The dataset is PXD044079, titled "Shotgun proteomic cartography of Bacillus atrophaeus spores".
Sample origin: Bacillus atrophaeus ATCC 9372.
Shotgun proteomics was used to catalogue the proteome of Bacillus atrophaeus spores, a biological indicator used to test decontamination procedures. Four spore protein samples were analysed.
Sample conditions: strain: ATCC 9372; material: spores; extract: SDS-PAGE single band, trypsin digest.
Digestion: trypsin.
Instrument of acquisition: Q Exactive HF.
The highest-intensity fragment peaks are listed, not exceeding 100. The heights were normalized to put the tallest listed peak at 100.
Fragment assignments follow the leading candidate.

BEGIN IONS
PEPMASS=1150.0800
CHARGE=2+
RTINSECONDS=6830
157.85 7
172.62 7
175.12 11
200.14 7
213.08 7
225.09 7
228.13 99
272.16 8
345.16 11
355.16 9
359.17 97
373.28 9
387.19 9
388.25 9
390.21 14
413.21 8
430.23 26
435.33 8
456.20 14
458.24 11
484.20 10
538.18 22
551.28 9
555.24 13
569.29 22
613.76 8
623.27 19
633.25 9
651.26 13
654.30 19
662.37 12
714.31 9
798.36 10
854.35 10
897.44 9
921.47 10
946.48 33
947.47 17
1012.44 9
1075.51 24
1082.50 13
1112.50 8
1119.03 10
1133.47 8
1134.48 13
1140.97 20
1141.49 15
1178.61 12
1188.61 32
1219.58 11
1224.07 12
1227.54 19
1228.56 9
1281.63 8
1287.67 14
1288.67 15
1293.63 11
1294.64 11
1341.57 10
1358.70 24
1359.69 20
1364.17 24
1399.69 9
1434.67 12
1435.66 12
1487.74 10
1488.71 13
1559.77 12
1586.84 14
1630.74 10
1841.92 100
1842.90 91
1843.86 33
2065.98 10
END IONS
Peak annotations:
373.28,y3 +ILK
946.48,y9
1075.51,y10 +E
1188.61,y11 +I
1287.67,y12 +V
1358.70,y13 +A
1487.74,y14 +E
1841.92,y18
921.47,y18 2+
228.13,b2 +LN
359.17,b3 +M
458.24,b4 +V
200.14,a2
345.16,internal NMV
355.16,internal PDAA
387.19,internal IEGS
484.20,internal PDAAE
555.24,internal PDAAEA
1288.67,y12 isotope
Potential peptides:
1) LNMVPDAAEAVIEGSGQEDILK	90%
Elemental formula: C98H163N25O36S; Explained intensity: 41%; Bond coverage: 10 of 21; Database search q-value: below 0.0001; Source protein: Dipeptidase PepV (BATR1942_12795, A0ABN3ZEQ4); Location: 215-236; Taxon: Bacillus atrophaeus; Precursor neutral mass: 2298.145 Da; Order not shown by the fragments: L1-N2, P5-A8, G14-D19, I20-K22